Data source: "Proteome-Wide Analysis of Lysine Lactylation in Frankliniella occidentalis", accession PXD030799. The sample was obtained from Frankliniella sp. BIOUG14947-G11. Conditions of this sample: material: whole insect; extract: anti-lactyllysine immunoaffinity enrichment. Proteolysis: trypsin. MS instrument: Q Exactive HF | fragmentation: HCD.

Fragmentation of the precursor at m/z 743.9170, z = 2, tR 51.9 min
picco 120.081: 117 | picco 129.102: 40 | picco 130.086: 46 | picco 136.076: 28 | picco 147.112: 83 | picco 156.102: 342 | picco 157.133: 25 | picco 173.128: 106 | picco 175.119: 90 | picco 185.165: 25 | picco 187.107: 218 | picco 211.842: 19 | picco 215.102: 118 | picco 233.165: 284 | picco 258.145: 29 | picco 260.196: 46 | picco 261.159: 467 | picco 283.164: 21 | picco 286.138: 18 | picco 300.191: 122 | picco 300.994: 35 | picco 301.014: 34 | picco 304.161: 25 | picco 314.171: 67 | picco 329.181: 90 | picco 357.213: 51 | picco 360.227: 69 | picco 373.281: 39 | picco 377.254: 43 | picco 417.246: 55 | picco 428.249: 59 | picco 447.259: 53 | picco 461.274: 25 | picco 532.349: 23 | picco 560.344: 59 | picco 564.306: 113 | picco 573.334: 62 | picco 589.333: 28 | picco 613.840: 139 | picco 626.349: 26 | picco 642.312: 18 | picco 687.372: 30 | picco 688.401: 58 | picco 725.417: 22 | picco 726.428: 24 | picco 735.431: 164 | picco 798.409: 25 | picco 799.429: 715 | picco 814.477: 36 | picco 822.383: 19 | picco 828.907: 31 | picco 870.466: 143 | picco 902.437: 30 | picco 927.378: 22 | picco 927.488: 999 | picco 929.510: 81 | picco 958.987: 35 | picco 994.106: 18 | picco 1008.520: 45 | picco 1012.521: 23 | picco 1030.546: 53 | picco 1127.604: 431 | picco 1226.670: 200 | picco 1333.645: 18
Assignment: LFVK(lac)GAPEGVLER - strong, 90%
Modified residues: lactylation on K4 | Mass error: +0.2 ppm | Intensity explained: 68% | Bonds covered: 10 of 12 | From protein: Calcium-transporting ATPase (LOC113212421, A0A6J1T0Z0) | Protein positions: 512-524 | Precursor neutral mass: 1485.819 Da
Marked peaks:
175.119  y1
304.161  y2
417.246  y3
573.334  y5
799.429  y7
870.466  y8
927.488  y9
1127.604  y10
564.306  y10^2+
1226.670  y11
613.840  y11^2+
687.372  y12^2+
261.159  b2
360.227  b3
560.344  b4
688.401  b6
233.165  a2
532.349  a4
258.145  internal K(lac)G
286.138  internal EGV
300.191  internal VK(lac)
329.181  internal K(lac)GA
357.213  internal VK(lac)G
428.249  internal VK(lac)GA
447.259  internal FVK(lac)
120.081  F immonium